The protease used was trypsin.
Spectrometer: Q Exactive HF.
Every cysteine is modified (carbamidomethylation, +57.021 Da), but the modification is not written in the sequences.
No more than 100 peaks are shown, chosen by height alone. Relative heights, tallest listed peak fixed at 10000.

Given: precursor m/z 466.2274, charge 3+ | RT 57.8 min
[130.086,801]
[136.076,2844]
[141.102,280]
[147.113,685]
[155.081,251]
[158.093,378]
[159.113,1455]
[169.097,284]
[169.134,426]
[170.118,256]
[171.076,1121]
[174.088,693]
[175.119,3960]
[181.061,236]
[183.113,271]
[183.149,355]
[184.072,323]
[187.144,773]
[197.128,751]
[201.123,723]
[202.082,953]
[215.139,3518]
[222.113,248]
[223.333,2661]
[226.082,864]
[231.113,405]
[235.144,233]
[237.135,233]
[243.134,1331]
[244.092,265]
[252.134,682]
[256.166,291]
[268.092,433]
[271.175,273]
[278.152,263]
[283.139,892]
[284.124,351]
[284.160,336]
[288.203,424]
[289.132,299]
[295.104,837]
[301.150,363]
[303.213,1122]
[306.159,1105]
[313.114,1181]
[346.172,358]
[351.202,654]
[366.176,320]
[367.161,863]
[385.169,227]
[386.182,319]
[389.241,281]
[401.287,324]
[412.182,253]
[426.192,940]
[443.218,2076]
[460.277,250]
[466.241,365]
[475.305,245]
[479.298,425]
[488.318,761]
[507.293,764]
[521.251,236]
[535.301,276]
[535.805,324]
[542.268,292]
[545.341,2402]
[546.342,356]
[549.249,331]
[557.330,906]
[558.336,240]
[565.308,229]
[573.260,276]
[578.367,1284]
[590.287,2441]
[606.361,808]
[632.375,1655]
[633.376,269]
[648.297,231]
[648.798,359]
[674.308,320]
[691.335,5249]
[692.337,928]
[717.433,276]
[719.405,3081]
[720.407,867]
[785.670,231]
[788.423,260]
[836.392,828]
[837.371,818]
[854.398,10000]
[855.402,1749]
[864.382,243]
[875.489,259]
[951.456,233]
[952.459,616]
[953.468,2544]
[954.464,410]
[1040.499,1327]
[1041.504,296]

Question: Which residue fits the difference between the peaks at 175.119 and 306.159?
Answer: The residue matching the gap of 131.040 is methionine (M), residue mass 131.040.

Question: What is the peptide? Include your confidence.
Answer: IENSVYTFHMR - 0.99

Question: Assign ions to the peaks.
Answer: 136.076 (Imm-Y), 158.093 (y1-NH3), 174.088 (NS-CO internal), 175.119 (y1), 184.072 (NS-H2O internal), 202.082 (NS internal), 215.139 (a2), 222.113 (y3++), 226.082 (EN-H2O internal), 243.134 (b2), 244.092 (EN internal), 283.139 (NSV-H2O internal), 289.132 (y2-NH3), 301.150 (NSV internal), 306.159 (y2), 346.172 (y5++), 386.182 (TFH internal), 443.218 (y3), 549.249 (YTFH internal), 573.260 (y4-NH3), 590.287 (y4), 674.308 (y5-NH3), 691.335 (y5), 692.337 (y5 iso1), 836.392 (y6-H2O), 837.371 (y6-NH3), 854.398 (y6), 855.402 (y6 iso1), 953.468 (y7), 954.464 (y7 iso1), 1040.499 (y8), 1041.504 (y8 iso1)

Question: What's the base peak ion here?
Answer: That peak, m/z 854.398, is y6: the last 6 residues (YTFHMR), charge 1+.

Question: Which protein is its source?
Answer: Transmembrane 9 superfamily member (KK1_000523, A0A151SHU0), residues 88 to 98.